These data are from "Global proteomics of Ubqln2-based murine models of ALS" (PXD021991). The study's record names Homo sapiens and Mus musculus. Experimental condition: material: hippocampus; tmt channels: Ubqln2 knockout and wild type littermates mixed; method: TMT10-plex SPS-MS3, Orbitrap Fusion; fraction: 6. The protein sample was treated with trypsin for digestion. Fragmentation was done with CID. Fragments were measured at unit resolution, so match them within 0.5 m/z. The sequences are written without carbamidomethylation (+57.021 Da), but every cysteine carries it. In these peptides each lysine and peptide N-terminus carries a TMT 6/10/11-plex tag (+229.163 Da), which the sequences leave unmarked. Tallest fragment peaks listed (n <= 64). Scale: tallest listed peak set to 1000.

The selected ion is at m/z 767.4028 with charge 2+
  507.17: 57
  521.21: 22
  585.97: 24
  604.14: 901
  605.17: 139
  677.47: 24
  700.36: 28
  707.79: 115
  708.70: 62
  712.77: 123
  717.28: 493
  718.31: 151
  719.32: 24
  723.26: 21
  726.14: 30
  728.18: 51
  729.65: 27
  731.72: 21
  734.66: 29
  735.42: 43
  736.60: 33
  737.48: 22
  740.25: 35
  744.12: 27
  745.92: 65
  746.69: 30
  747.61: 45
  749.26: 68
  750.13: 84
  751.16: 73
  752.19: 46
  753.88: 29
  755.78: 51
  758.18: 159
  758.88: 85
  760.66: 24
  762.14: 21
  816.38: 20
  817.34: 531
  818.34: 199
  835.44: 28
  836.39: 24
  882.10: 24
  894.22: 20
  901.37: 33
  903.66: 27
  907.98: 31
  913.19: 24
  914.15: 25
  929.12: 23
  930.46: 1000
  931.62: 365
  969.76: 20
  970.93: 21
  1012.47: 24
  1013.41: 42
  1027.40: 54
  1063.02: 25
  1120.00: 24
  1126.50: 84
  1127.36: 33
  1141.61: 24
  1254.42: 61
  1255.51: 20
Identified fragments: y5 (604.14) | y5 isotope (605.17) | y6 (717.28) | b4 (718.31) | b4 isotope (719.32) | prec-H2O 2+ (758.18) | y7 (816.38) | b5 (817.34) | b5 isotope (818.34) | y8 or b6 (930.46) | b8 (1126.50) | b8 isotope (1127.36)
Likeliest peptide: YNPNVLPVQCT
How sure: very strong
Modifications: only the fixed ones | Theoretical neutral mass: 1532.7860 Da | Bond coverage: 4 of 10 | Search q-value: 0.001 | Specificity: one end was not made by the enzyme